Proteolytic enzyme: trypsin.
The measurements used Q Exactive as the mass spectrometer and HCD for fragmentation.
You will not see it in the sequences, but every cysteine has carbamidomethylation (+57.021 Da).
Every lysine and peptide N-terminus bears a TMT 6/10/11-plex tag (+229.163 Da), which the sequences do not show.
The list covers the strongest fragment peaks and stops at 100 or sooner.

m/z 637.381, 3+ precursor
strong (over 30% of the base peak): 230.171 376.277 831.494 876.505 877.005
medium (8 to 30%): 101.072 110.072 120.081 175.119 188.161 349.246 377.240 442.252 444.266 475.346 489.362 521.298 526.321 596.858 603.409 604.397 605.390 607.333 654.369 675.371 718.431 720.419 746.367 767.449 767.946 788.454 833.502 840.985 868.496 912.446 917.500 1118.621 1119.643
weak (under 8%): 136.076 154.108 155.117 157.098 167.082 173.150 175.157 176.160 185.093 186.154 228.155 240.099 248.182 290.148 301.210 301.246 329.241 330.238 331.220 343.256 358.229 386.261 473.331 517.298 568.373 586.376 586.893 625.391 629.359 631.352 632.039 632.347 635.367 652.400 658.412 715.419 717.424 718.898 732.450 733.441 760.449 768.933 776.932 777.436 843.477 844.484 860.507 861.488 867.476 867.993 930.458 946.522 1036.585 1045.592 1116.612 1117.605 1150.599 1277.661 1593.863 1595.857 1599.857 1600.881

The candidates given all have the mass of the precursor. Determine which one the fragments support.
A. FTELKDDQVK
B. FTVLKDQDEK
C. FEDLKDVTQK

Option A.

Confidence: 99%
Annotated peaks: imm Q (101.072); imm F (120.081); tag ion (230.171); a1 (349.246); y1 (376.277); b1 (377.240); y2 (475.346); y3-NH3 (586.376); b6++ (596.858); y3 (603.409); b3 (607.333); y7++ (652.400); b7++ (654.369); int ELKD (715.419); y4 (718.431); b4 (720.419); y9++ (767.449); y9++ isotope (767.946)